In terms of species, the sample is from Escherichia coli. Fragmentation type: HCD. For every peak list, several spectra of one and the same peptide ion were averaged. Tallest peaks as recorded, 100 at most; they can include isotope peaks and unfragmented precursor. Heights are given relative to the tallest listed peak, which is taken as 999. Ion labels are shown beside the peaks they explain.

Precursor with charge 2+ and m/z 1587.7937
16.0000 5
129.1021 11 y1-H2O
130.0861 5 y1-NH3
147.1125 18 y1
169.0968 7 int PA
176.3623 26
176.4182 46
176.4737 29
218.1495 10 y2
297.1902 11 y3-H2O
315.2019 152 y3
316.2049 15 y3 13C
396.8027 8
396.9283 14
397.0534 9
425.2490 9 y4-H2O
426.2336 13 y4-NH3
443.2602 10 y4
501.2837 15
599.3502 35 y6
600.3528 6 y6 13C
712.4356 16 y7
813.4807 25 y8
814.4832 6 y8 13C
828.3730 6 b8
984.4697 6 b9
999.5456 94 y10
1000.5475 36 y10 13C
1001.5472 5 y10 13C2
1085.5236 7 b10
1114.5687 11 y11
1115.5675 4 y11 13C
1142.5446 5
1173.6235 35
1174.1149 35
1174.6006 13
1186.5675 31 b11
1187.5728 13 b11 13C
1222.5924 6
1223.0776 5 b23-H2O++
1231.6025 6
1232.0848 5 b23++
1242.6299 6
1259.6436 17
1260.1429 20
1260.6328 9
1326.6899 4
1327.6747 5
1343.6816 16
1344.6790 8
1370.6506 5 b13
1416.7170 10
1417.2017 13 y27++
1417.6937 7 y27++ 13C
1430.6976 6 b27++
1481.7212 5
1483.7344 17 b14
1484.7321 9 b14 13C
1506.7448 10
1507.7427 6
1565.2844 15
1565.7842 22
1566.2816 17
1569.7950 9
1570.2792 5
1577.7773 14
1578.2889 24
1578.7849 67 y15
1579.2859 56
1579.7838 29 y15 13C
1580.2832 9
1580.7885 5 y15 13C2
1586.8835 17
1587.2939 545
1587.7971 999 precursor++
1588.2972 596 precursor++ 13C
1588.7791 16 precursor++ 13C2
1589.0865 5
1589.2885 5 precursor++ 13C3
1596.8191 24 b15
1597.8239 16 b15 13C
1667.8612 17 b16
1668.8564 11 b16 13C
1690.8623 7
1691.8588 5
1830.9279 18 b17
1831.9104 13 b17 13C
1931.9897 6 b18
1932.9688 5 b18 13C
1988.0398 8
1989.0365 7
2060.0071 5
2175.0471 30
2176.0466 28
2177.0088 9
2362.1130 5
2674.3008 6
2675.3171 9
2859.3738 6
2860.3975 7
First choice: VLENAEGDRTTPSIIAYTQ[Deamidated]DGETLVGQPAK, 99%
Calculated monoisotopic mass: 3173.5728 Da; Intensity explained: 67%; Bond coverage: 20 of 29; Protein: Chaperone protein DnaK (dnaK, P0A6Y8); Location: 26-55; Protein's organism: Escherichia coli